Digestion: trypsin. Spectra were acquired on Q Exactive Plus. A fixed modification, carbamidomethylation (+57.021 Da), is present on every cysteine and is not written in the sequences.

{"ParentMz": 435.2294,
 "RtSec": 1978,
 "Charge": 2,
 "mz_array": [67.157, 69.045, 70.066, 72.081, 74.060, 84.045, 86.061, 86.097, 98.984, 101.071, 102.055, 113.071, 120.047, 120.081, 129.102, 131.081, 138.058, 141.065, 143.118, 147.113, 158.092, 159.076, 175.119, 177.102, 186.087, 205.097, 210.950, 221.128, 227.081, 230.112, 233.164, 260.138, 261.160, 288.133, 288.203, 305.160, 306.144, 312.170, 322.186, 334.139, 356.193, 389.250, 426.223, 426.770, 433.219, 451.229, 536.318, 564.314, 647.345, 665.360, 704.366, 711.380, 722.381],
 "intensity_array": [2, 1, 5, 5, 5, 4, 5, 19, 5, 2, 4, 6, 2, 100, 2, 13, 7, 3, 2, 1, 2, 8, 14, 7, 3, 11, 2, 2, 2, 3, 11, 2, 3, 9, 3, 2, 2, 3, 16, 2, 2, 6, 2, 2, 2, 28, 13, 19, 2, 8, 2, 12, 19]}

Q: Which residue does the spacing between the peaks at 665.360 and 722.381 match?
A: The separation is 57.021, consistent with glycine (G) at residue mass 57.021.

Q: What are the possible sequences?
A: FGEFTLR
Estimated confidence: very high

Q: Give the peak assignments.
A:
T immonium: 74.060
E-H2O immonium: 84.045
L/I immonium: 86.097
E immonium: 102.055
F immonium: 120.081
y1-NH3: 158.092
y1: 175.119
a2: 177.102
b2: 205.097
y2: 288.203
a3: 306.144
b3: 334.139
y3: 389.250
p-H2O^2: 426.223
y4: 536.318
y5-H2O: 647.345
y5: 665.360
y6-H2O: 704.366
y6: 722.381